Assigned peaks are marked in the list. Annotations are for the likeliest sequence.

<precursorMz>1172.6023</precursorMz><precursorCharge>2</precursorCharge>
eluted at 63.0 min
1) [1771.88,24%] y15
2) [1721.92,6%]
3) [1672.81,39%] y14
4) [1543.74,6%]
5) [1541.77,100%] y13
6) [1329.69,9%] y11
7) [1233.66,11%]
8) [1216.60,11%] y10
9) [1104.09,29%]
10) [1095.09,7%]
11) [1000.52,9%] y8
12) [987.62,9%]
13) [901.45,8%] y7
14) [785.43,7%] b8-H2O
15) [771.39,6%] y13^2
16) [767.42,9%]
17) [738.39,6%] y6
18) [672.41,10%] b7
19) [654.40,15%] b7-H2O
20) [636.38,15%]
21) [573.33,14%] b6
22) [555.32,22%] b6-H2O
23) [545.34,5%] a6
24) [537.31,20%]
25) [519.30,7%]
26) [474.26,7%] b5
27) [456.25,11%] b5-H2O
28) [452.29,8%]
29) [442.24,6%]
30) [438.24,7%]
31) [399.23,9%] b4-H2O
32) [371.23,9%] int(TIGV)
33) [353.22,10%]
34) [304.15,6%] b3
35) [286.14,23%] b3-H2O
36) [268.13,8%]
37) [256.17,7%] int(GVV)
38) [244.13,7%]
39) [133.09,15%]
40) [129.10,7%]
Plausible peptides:
* TTTIGVVMPDITDVYYSELAR (99%)
Molecular formula: C104H166N24O35S
Calculated mass: 2343.1668 Da
Precursor mass error: +9.9 ppm
Share of listed intensity explained: 66%
Bond coverage: 10 of 20
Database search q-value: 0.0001
Neutral mass: 2343.190 Da
Order not shown by the fragments: I4-G5, P9-D10, T12-D13, Y16-R21

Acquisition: Sample details: material: bacterial cells; medium: meat simulation medium; time: exponential growth phase. Enzymatic digestion was performed using trypsin. Fragmentation was carried out by HCD, with Q Exactive HF-X as the instrument.